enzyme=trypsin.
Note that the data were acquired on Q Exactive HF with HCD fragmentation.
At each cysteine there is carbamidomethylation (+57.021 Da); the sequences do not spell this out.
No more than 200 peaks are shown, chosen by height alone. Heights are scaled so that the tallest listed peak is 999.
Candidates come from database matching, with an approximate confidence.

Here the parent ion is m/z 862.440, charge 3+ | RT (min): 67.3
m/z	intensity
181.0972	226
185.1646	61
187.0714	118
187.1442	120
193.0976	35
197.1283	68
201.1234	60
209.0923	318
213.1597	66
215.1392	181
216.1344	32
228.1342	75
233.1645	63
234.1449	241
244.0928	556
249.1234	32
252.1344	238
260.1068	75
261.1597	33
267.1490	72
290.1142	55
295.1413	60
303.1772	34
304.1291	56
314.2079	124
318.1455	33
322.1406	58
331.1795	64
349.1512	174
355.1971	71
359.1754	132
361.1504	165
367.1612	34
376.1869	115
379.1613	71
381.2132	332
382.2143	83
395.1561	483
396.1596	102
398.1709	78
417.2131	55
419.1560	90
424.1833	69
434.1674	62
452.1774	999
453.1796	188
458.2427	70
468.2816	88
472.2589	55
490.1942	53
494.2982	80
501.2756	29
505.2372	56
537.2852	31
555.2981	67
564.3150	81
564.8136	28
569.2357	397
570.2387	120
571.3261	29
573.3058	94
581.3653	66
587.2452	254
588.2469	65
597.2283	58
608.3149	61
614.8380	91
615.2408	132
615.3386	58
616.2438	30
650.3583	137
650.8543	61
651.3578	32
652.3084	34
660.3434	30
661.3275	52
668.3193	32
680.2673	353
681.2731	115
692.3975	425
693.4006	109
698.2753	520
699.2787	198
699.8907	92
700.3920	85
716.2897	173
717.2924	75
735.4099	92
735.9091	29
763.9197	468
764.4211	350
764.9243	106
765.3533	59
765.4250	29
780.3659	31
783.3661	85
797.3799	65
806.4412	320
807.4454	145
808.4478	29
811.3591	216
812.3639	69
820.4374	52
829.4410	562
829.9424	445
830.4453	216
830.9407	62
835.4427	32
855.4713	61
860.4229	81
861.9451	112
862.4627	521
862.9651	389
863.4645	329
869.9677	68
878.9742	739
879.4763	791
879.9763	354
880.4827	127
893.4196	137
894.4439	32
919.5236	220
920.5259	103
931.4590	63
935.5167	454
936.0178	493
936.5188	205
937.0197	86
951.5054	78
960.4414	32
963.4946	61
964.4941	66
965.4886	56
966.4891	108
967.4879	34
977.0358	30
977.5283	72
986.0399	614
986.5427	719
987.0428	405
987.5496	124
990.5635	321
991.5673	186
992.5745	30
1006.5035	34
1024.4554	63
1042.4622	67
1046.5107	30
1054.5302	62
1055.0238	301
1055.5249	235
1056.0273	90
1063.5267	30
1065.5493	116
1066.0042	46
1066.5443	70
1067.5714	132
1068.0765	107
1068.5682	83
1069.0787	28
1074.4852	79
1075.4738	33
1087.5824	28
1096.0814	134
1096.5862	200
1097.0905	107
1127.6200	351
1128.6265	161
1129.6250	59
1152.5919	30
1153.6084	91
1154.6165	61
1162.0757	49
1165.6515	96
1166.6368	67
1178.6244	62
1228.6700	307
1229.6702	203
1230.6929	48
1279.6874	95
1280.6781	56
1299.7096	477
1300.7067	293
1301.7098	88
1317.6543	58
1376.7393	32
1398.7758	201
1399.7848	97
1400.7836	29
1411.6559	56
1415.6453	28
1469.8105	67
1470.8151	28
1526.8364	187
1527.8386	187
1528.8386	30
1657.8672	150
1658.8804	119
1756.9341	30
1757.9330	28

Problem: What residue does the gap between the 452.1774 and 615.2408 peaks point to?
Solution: The gap equals 163.0634 and corresponds to tyrosine (Y), which has a residue mass of 163.0633.

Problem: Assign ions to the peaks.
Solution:
* 181.0972 = a(2)
* 185.1646 = int. IV-CO
* 187.0714 = int. AD
* 187.1442 = int. TI-CO
* 197.1283 = int. TI-H2O
* 209.0923 = b(2)
* 213.1597 = int. IV
* 215.1392 = int. TI
* 216.1344 = y(2)-H2O
* 228.1342 = int. IN
* 233.1645 = int. LF-CO
* 234.1449 = y(2)
* 244.0928 = int. ADG
* 252.1344 = a(3)
* 260.1068 = int. MGA
* 261.1597 = int. LF
* 304.1291 = int. GYT-H2O
* 314.2079 = int. TIV
* 322.1406 = int. GYT
* 359.1754 = int. VMGA
* 367.1612 = a(4)
* 381.2132 = y(3)
* 382.2143 = y(3) iso1
* 395.1561 = b(4)
* 396.1596 = b(4) iso1
* 424.1833 = a(5)
* 434.1674 = b(5)-H2O
* 452.1774 = b(5)
* 453.1796 = b(5) iso1
* 494.2982 = y(4)
* 564.3150 = y(10) 2+
* 564.8136 = y(10) 2+ iso1
* 587.2452 = a(6)
* 588.2469 = a(6) iso1
* 597.2283 = b(6)-H2O
* 614.8380 = y(11) 2+
* 615.2408 = b(6)
* 615.3386 = y(11) 2+ iso1
* 616.2438 = b(6) iso1
* 650.3583 = y(12) 2+
* 650.8543 = y(12) 2+ iso1
* 651.3578 = y(12) 2+ iso2
* 692.3975 = y(6)
* 693.4006 = y(6) iso1
* 698.2753 = b(7)-H2O
* 699.2787 = b(7)-H2O iso1
* 699.8907 = y(13) 2+
* 700.3920 = y(13) 2+ iso1
* 716.2897 = b(7)
* 717.2924 = b(7) iso1
* 735.4099 = y(14) 2+
* 735.9091 = y(14) 2+ iso1
* 763.9197 = y(15) 2+
* 764.4211 = y(15) 2+ iso1
* 764.9243 = y(15) 2+ iso2
* 765.4250 = y(15) 2+ iso3
* 806.4412 = y(7)
* 807.4454 = y(7) iso1
* 808.4478 = y(7) iso2
* 811.3591 = b(8)-H2O
* 812.3639 = b(8)-H2O iso1
* 820.4374 = y(16)-H2O 2+
* 829.4410 = y(16) 2+
* 829.9424 = y(16) 2+ iso1
* 830.4453 = y(16) 2+ iso2
* 830.9407 = y(16) 2+ iso3
* 869.9677 = y(17)-H2O 2+
* 878.9742 = y(17) 2+
* 879.4763 = y(17) 2+ iso1
* 879.9763 = y(17) 2+ iso2
* 880.4827 = y(17) 2+ iso3
* 919.5236 = y(8)
* 920.5259 = y(8) iso1
* 935.5167 = y(18) 2+
* 936.0178 = y(18) 2+ iso1
* 936.5188 = y(18) 2+ iso2
* 937.0197 = y(18) 2+ iso3
* 977.0358 = y(19)-H2O 2+
* 977.5283 = y(19)-NH3 2+
* 986.0399 = y(19) 2+
* 986.5427 = y(19) 2+ iso1
* 987.0428 = y(19) 2+ iso2
* 987.5496 = y(19) 2+ iso3
* 990.5635 = y(9)
* 991.5673 = y(9) iso1
* 992.5745 = y(9) iso2
* 1042.4622 = b(10)-NH3
* 1046.5107 = b(21) 2+
* 1067.5714 = y(20) 2+
* 1068.0765 = y(20) 2+ iso1
* 1096.0814 = y(21) 2+
* 1096.5862 = y(21) 2+ iso1
* 1097.0905 = y(21) 2+ iso2
* 1127.6200 = y(10)
* 1128.6265 = y(10) iso1
* 1129.6250 = y(10) iso2
* 1228.6700 = y(11)
* 1229.6702 = y(11) iso1
* 1299.7096 = y(12)
* 1300.7067 = y(12) iso1
* 1301.7098 = y(12) iso2
* 1398.7758 = y(13)
* 1399.7848 = y(13) iso1
* 1400.7836 = y(13) iso2
* 1469.8105 = y(14)
* 1470.8151 = y(14) iso1
* 1526.8364 = y(15)
* 1527.8386 = y(15) iso1
* 1528.8386 = y(15) iso2
* 1657.8672 = y(16)
* 1658.8804 = y(16) iso1
* 1756.9341 = y(17)
* 1757.9330 = y(17) iso1

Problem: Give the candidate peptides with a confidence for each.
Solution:
1. [Gln->pyro-Glu]-QPADGYTIVMGAVATHAINPTLFSK (0.99)